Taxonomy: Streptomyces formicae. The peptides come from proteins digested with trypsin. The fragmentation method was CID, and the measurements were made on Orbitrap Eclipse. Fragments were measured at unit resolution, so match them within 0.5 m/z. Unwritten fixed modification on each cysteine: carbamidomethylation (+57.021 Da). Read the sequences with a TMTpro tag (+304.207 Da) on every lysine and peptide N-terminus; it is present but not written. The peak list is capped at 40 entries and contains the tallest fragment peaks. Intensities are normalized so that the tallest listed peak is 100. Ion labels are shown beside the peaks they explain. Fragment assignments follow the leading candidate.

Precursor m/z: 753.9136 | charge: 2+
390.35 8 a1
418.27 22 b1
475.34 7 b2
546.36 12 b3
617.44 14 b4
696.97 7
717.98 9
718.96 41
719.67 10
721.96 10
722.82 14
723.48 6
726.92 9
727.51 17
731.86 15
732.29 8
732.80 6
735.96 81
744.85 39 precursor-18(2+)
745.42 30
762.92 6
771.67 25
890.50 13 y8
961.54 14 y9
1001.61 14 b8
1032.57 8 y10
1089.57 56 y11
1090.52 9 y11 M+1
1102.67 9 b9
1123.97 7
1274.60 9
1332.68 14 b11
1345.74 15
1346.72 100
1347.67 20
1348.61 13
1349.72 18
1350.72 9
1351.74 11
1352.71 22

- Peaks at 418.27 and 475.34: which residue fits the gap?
  Gap of 57.07 observed, consistent with residue mass 57.02 for glycine (G).

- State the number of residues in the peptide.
  Residue count: 12.

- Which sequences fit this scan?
  LGAAGNNVTTER
Match probability: 99%
Competing matches: nothing close

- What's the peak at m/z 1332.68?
  What appears at m/z 1332.68 is b11, namely the first 11 residues (LGAAGNNVTTE), charge 1+.

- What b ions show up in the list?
  b1, b2, b3, b4, b8, b9 and b11.

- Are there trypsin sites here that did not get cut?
  No, none.